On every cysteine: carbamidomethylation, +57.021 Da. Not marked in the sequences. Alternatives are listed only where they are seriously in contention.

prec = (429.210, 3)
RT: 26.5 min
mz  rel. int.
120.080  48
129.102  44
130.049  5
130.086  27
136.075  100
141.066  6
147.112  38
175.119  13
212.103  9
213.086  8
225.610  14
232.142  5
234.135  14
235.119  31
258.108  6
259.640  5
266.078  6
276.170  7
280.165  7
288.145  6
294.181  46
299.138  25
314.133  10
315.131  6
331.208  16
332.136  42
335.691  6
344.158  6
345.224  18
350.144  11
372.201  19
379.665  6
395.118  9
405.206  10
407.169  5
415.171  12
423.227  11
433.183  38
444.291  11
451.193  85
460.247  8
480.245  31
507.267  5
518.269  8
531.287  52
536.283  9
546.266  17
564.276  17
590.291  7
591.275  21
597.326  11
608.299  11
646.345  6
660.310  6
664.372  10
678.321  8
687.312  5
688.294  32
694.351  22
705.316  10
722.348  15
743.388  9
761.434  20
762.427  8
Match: HPDTLNQGEFK
Confidence in the match: 99%
PTMs: none | Formula: C56H84N16O19 | Intensity explained: 53% | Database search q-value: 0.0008 | From protein: Protein S100-A9 (S100A9, P06702) | Protein positions: 28-38 | Order taken from the database: H1-P2
Interpreted peaks: 147.112 -> y1 | 294.181 -> y2 | 423.227 -> y3 | 480.245 -> y4 | 608.299 -> y5 | 722.348 -> y6 | 235.119 -> b2 | 350.144 -> b3 | 451.193 -> b4 | 564.276 -> b5 | 678.321 -> b6 | 129.102 -> y1-H2O | 130.086 -> y1-NH3 | 276.170 -> y2-H2O | 590.291 -> y5-H2O | 591.275 -> y5-NH3 | 705.316 -> y6-NH3 | 332.136 -> b3-H2O | 433.183 -> b4-H2O | 546.266 -> b5-H2O | 660.310 -> b6-H2O | 536.283 -> a5 | 213.086 -> internal PD | 314.133 -> internal PDT | 315.131 -> internal QGE | 120.080 -> F immonium

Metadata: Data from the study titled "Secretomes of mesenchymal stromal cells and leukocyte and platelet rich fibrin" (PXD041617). Taxonomy: Homo sapiens. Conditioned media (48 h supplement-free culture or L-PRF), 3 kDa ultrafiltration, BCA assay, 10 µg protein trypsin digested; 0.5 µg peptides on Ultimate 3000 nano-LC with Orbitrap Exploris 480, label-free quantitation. Recorded for this sample: material: L-PRF conditioned medium; extract: conditioned medium, 3 kDa ultrafiltration. The proteins had been digested by trypsin. Peptide fragmentation: HCD.